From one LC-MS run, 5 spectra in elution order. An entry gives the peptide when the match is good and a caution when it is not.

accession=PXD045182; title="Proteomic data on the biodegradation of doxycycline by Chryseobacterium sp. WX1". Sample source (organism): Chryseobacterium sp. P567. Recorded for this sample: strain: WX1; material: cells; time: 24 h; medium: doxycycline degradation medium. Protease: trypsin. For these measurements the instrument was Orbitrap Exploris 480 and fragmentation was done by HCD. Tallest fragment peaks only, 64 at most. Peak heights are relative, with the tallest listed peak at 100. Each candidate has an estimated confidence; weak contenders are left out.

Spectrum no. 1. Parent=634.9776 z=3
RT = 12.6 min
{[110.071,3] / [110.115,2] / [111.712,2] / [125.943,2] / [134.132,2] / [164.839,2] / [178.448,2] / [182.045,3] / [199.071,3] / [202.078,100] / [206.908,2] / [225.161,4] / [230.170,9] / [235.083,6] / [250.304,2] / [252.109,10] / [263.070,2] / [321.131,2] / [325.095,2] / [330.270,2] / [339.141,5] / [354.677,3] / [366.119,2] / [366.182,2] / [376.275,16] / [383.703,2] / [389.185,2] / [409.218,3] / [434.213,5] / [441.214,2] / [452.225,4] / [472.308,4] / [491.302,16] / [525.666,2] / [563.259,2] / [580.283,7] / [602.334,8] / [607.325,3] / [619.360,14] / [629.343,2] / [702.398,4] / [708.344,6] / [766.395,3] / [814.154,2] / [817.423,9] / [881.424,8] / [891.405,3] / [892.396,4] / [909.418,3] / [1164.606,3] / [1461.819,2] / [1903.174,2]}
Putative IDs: {"NHSLQQSNIDM[+15.9949]QDK[+229.1629]": 0.99}
Assignments: immonium H = 110.071; tag ion = 230.170; b2-NH3 = 235.083; b2 = 252.109; internal DM[+15.9949] = 263.070; b3-H2O = 321.131; b3 = 339.141; b6++ = 354.677; y1 = 376.275; y4++ = 383.703; b7-H2O++ = 389.185; y5-CH4SO++ = 409.218; b4-H2O = 434.213; y5++ = 441.214; b4 = 452.225; y2 = 491.302; b5-NH3 = 563.259; b5 = 580.283; y3-NH3 = 602.334; y3 = 619.360; y4-CH4SO = 702.398; b6 = 708.344; y4 = 766.395; y5-CH4SO = 817.423; y5 = 881.424; b8-H2O = 891.405; b8-NH3 = 892.396; b8 = 909.418

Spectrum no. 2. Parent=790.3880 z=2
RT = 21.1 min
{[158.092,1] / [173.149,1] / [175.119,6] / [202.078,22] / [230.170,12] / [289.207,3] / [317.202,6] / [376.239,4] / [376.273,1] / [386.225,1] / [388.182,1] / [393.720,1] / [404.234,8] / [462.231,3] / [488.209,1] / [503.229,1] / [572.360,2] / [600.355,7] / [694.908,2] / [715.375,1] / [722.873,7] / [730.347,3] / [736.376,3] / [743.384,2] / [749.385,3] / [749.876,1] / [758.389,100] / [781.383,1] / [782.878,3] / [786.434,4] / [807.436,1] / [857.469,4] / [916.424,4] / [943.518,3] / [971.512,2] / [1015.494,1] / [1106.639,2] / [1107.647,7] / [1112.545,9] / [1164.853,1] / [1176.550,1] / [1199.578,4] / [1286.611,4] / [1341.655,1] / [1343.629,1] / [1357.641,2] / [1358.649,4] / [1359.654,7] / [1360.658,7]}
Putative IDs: {"[+229.1629]-SSPVWANM[+15.9949]GTER": 0.99}
Assignments: y1-NH3 = 158.092; y1 = 175.119; tag ion = 230.170; a1 = 289.207; b1 = 317.202; a2 = 376.239; b2-H2O = 386.225; y3-NH3 = 388.182; b2 = 404.234; y4 = 462.231; a4 = 572.360; b4 = 600.355; y7-CH4SO = 730.347; parent-CH4SO++ = 758.389; parent-H2O++ = 781.383; b5 = 786.434; b6 = 857.469; y8-CH4SO = 916.424; a7 = 943.518; b7 = 971.512; y9-CH4SO = 1015.494; y10-CH4SO = 1112.545; y10 = 1176.550; y11-CH4SO = 1199.578; b11-CH4SO = 1341.655

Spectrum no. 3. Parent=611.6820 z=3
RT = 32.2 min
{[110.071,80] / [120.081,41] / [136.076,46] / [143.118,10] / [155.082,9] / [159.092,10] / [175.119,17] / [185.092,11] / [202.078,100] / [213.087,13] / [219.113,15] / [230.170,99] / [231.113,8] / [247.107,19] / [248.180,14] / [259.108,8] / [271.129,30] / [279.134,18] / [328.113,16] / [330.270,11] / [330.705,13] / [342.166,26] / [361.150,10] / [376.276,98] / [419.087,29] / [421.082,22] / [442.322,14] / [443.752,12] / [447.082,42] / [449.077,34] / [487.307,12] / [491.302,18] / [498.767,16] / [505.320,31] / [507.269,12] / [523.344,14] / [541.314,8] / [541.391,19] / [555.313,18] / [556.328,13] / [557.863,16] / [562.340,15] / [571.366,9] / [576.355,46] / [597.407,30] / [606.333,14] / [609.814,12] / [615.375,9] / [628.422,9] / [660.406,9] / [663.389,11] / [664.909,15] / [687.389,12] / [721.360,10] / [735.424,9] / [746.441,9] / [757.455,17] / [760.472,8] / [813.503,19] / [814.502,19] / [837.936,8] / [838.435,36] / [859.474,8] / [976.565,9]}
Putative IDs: {"[+229.1629]-IVVSQ[+0.9840]GLGDATADK[+229.1629]": 0.65, "[+229.1629]-IVVSQGLGDATADK[+229.1629] selected as M+1": 0.10, "other": 0.25}
The extra dalton could be deamidation or an isotope peak.
Assignments for the first candidate: tag ion = 230.170; y1 = 376.276; b2 = 442.322; y2 = 491.302; b3 = 541.391; y3 = 562.340; b4 = 628.422; y4 = 663.389

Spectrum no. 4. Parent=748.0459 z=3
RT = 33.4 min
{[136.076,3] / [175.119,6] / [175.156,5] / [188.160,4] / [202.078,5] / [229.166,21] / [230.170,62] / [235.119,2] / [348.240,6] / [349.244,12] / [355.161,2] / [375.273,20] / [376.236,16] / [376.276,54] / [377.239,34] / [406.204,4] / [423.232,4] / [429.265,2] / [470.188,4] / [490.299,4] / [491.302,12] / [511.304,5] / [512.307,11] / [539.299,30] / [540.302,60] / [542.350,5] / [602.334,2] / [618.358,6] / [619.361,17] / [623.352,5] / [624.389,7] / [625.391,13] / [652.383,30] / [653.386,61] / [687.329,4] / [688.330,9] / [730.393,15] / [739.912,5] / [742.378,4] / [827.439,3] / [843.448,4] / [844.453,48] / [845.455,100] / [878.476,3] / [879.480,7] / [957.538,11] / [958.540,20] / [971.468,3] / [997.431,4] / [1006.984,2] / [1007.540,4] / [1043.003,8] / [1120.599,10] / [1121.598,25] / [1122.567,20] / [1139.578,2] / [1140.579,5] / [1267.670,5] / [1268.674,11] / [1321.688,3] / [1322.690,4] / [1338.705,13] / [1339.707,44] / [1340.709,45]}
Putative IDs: unknown

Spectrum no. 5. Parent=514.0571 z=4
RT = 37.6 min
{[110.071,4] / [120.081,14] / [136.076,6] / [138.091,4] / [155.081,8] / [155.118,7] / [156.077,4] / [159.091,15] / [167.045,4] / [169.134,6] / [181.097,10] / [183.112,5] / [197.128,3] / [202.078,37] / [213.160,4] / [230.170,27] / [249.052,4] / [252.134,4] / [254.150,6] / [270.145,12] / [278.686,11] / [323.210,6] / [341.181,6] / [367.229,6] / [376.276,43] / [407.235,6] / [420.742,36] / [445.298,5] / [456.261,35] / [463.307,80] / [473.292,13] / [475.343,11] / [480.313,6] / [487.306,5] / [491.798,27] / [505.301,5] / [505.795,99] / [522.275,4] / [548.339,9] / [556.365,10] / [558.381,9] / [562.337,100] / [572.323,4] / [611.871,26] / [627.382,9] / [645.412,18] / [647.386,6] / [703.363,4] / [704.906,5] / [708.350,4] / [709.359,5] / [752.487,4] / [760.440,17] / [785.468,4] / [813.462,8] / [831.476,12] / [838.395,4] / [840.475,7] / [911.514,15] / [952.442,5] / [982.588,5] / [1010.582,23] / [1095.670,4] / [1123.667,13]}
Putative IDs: {"[+229.1629]-RPELDAVLVADS[-18.0106]ISK[+229.1629]": 0.70, "[+229.1629]-RPELDAVLVADSIS[-18.0106]K[+229.1629]": 0.10, "other": 0.20}
Too few site-determining ions to place the modification firmly.
Assignments for the first candidate: internal S[-18.0106]I-CO = 155.118; internal S[-18.0106]I = 183.112; internal VL = 213.160; tag ion = 230.170; internal S[-18.0106]IS-H2O = 252.134; internal S[-18.0106]IS = 270.145; y4++ = 323.210; y1 = 376.276; y6-H2O++ = 407.235; b5++ = 420.742; y2-H2O = 445.298; b6++ = 456.261; y2 = 463.307; b7++ = 505.795; y3-H2O = 558.381; b8++ = 562.337; b9++ = 611.871; y4 = 645.412; b10++ = 647.386; b11++ = 704.906; y5 = 760.440; y6-H2O = 813.462; y6 = 831.476; b5 = 840.475; b6 = 911.514; a7 = 982.588; b7 = 1010.582; a8 = 1095.670; b8 = 1123.667